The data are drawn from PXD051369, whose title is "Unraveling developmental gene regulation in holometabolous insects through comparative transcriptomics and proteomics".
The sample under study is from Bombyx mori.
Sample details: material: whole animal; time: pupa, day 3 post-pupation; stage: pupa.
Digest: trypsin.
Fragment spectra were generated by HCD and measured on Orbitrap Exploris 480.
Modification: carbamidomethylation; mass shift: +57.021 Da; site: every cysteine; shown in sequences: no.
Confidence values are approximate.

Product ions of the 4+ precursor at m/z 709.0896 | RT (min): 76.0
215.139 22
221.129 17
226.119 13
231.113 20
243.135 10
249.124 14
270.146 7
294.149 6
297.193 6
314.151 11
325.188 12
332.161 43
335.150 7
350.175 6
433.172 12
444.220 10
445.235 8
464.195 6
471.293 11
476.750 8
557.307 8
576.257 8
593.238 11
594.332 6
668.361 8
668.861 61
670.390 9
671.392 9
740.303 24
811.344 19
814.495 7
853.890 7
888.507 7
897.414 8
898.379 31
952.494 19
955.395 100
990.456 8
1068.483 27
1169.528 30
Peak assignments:
294.149: y2 +M[Oxidation]K
952.494: y8
476.750: y8^2
853.890: y16^2
897.414: y17^2 +S
990.456: y18^2 +W
243.135: b2 +LE
215.139: a2
Plausible peptides:
1. LEPGAVSTVWSADTGASHDPPHDIVM[Oxidation]K (prob. 0.60)
2. something else (prob. 0.40)
Observed mass: 2832.329 Da
Likely interfering peptide: FTTLGSAFEECR, charge 2, m/z 709.33; its peaks: b2 249.124, y2 335.150, y3 464.195, y4 593.238, y5 740.303, y6 811.344, y7 898.379, y8 955.395, y9 1068.483, y10 1169.528